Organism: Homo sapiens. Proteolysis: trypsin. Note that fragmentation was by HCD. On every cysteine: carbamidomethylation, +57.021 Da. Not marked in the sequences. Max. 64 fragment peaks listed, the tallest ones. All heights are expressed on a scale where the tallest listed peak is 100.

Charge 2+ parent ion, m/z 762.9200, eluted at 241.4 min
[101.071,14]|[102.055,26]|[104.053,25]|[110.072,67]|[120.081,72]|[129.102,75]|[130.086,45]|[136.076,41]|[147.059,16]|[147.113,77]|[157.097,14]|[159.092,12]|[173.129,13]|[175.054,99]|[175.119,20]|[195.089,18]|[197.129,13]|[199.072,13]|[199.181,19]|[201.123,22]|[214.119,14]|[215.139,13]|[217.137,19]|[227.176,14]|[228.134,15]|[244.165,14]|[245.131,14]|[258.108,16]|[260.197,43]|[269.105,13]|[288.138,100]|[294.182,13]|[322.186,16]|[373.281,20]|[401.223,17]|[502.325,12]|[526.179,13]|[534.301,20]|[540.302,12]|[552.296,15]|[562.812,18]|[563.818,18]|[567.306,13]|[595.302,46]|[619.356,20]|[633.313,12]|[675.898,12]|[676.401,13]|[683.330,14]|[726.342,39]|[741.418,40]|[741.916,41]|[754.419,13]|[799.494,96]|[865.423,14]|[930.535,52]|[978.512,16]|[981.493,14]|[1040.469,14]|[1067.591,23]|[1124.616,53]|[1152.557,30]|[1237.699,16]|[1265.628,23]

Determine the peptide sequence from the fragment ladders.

Precursor neutral mass is 1523.825 Da (m/z 762.9200, charge state 2+).

y ions in order from the C-terminus, measured from water plus a proton (19.018):
y1 147.113: +128.095 = K
y2 260.197: +113.084 = L/I
y3 373.281: +113.084 = L/I
y4 502.325: +129.044 = E
y(n) 799.494: +297.169 = unidentified residues
y(n) 930.535: +131.041 = M
y(n) 1067.591: +137.056 = H
y(n) 1124.616: +57.025 = G
y(n) 1237.699: +113.083 = L/I
Gap from the last y ion to MH+: 287.13 = a gap that fits M + R, or T + W (order open)

The b series is read from the N-terminus and starts from a proton (1.007):
b(n) 175.054: +174.047 = tentatively S + S
b(n) 288.138: +113.084 = L/I
b(n) 401.223: +113.085 = L/I
b(n) 595.302: +194.079 = a gap that fits G + H (order open)
b(n) 726.342: +131.040 = M
b(n) 1152.557: +426.215 = unidentified residues
b(n) 1265.628: +113.071 = L/I
From the final b ion to the full peptide (MH+, water subtracted): 241.19 = a gap that fits K + L/I (order open)

Partial sequence: <174.047>LLGHM<297.169>ELLK. L is written for L/I.

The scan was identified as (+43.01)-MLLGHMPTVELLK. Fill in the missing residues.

174.047 Da is (+43.01)-M, whose residues add up to 174.046.
297.169 Da is PTV, whose residues add up to 297.169.
Total: 1523.820 Da calculated, 1523.825 Da from the precursor.

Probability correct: 99%
Explained peaks:
102.055  imm E
104.053  imm M
110.072  imm H
129.102  y(1)-H2O
130.086  y(1)-NH3
147.059  a(1)
147.113  y(1)
173.129  int. TV-CO
175.054  b(1)
195.089  int. GH
199.181  int. LL-CO
201.123  int. TV
227.176  int. LL
260.197  y(2)
269.105  int. HM
288.138  b(2)
373.281  y(3)
401.223  b(3)
502.325  y(4)
534.301  y(9)^2+
540.302  int. PTVEL
562.812  y(10)^2+
567.306  a(5)
595.302  b(5)
619.356  y(11)^2+
675.898  y(12)^2+
676.401  y(12)^2+ isotope
726.342  b(6)
799.494  y(7)
930.535  y(8)
1067.591  y(9)
1124.616  y(10)
1152.557  b(10)
1237.699  y(11)
1265.628  b(11)